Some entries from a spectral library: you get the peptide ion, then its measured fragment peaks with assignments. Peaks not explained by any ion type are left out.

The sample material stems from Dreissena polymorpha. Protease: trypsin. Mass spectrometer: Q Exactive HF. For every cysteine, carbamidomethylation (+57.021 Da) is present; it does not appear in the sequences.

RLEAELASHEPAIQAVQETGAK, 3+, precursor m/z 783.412
169.097 <214> = int PA
197.104 <88> = int SH-CO
218.151 <65> = y2
225.099 <60> = int SH
228.135 <29> = int VQ
239.115 <47> = int HE-CO
242.151 <51> = int IQ
249.099 <70> = int HE-H2O
258.109 <47> = int QE
267.108 <95> = int HE
275.169 <92> = y3
282.181 <83> = int PAI
299.172 <52> = int QAV
313.187 <25> = int AIQ
354.142 <74> = int SHE
376.218 <219> = y4
392.225 <22> = b7(2+)
399.236 <50> = b3
410.242 <130> = int PAIQ
481.273 <173> = int PAIQA
487.251 <20> = y5-H2O
495.262 <292> = b9-H2O(2+)
504.268 <366> = b9(2+)
505.264 <134> = y5
559.787 <54> = b10-H2O(2+)
560.285 <56> = b10-H2O(2+) 13C
568.788 <719> = b10(2+)
580.347 <92> = int PAIQAV
599.315 <151> = b5
606.835 <120> = y12(2+)
615.313 <55> = y6-H2O
616.294 <96> = y6-NH3
617.314 <270> = b11(2+)
633.319 <186> = y6
652.835 <277> = b12(2+)
684.409 <22> = a6
709.376 <131> = b13(2+)
712.395 <125> = b6
732.388 <164> = y7
766.409 <49> = b7-NH3
773.396 <112> = b14(2+)
777.410 <48> = parent-H2O(3+)
803.424 <312> = y8
808.925 <83> = b15(2+)
809.424 <106> = b15(2+) 13C
842.472 <177> = a8
852.456 <399> = b8-H2O
870.468 <999> = b8
913.479 <70> = y9-H2O
914.458 <172> = y9-NH3
922.486 <22> = b17(2+)
931.484 <323> = y9
1007.525 <245> = b9
1044.568 <227> = y10
1108.576 <208> = a10
1115.608 <103> = y11
1136.570 <540> = b10
1194.657 <50> = y12-H2O
1195.645 <62> = y12-NH3
1212.658 <991> = y12
1323.691 <23> = y13-H2O
Confidence in the match: 0.99

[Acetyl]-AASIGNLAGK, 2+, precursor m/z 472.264
84.081 <269> = immonium K-NH3
86.061 <168> = a1
86.097 <999> = immonium L/I
87.056 <42> = immonium N
114.055 <233> = b1
129.102 <272> = y1-H2O
130.087 <37> = y1-NH3
131.081 <80> = int AS-CO
141.066 <50> = int AS-H2O
147.113 <161> = y1
159.077 <53> = int AS
172.072 <102> = int GN
173.129 <404> = int SI-CO
185.092 <500> = b2
186.123 <45> = y2-H2O
201.124 <101> = int SI
204.134 <318> = y2
242.150 <34> = int LAG
244.129 <105> = a3
254.114 <505> = b3-H2O
272.125 <160> = b3
275.172 <289> = y3
285.156 <286> = int IGN
356.193 <110> = int GNLA
367.196 <48> = b4-H2O
388.255 <60> = y4
502.299 <51> = y5
559.321 <758> = y6
672.407 <195> = y7
759.428 <140> = y8
Confidence in the match: 0.99

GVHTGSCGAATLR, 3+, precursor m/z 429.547
101.071 <146> = int GA-CO
110.071 <476> = immonium H
112.087 <60> = immonium R-NH3
129.067 <33> = int GA
129.102 <733> = a2
133.043 <205> = immonium C(cam)
155.081 <41> = int AT-H2O
158.092 <93> = y1-NH3
173.092 <49> = int AT
175.119 <608> = y1
187.145 <47> = int TL-CO
215.139 <118> = int TL
239.114 <46> = int HT
244.131 <39> = int AAT
271.176 <131> = y2-NH3
276.145 <109> = b3-H2O
288.204 <160> = y2
294.155 <244> = b3
371.236 <35> = y3-H2O
389.251 <492> = y3
395.203 <115> = b4
434.213 <61> = b5-H2O
442.279 <54> = y4-H2O
452.225 <54> = b5
460.287 <999> = y4
521.246 <132> = b6-H2O
531.326 <310> = y5
539.255 <56> = b6
570.337 <35> = y6-H2O
571.322 <42> = y6-NH3
588.347 <549> = y6
738.295 <51> = b8-H2O
756.311 <220> = b8
Confidence in the match: 0.99

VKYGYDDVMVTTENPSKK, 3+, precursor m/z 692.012
147.113 <136> = y1
173.128 <27> = int VT-CO
185.092 <32> = int PS
193.097 <32> = int YG-CO
201.123 <109> = int VT
203.102 <32> = int TT
211.144 <30> = b2-NH3
216.135 <74> = int SK
221.092 <77> = int YG
228.170 <153> = b2
231.096 <26> = int TE
275.208 <83> = y2
313.187 <294> = int PSK
330.127 <66> = int DDV
336.117 <25> = int GYD
362.240 <34> = y3
391.237 <61> = b3
394.126 <59> = int YDD
427.230 <28> = int NPSK
441.282 <32> = y4-H2O
451.147 <76> = int GYDD
452.740 <78> = y8(2+)
459.293 <450> = y4
499.183 <97> = int YGYD
573.337 <226> = y5
702.383 <205> = y6
732.350 <26> = y13(2+)
803.425 <432> = y7
823.367 <34> = b7-H2O
841.371 <328> = b7
886.458 <35> = y8-H2O
887.446 <27> = y8-NH3
904.475 <999> = y8
912.447 <31> = a8
923.929 <34> = y16(2+)
940.441 <310> = b8
985.529 <26> = y9-H2O
1003.541 <486> = y9
1071.484 <212> = b9
1134.585 <367> = y10
1170.543 <26> = b10
1233.649 <33> = y11
1463.698 <33> = y13
Confidence in the match: 0.99